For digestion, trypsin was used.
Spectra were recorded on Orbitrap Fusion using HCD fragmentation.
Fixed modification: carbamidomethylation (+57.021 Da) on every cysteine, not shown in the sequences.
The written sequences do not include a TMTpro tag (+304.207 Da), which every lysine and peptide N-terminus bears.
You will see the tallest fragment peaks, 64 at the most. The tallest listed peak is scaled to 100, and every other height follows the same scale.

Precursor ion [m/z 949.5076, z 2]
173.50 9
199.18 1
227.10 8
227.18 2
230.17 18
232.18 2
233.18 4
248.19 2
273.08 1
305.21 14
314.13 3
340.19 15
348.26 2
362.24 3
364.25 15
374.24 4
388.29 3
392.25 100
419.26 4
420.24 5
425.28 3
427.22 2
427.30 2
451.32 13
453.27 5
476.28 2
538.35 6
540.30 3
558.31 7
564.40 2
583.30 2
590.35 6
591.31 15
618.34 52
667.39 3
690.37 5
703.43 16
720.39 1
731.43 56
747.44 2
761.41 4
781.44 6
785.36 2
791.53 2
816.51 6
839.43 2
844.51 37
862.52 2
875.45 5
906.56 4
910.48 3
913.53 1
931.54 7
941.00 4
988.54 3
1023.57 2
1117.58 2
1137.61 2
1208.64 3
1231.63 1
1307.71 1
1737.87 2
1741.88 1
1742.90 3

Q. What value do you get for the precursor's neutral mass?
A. The neutral mass is 1897.001 Da, from (m/z − 1.00728) × 2.

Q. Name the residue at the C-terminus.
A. Lysine, symbol K.

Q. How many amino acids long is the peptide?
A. A total of 12 residues.

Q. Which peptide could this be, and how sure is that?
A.
  NGDVANLENESK, very high, 99%

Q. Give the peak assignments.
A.
mz,ion
305.21,cleaved tag
419.26,b1
451.32,y1
476.28,b2
538.35,y2
591.31,b3
667.39,y3
690.37,b4
761.41,b5
781.44,y4
875.45,b6
910.48,y5
941.00,prec-NH3++
988.54,b7
1023.57,y6
1117.58,b8
1137.61,y7
1208.64,y8
1231.63,b9
1307.71,y9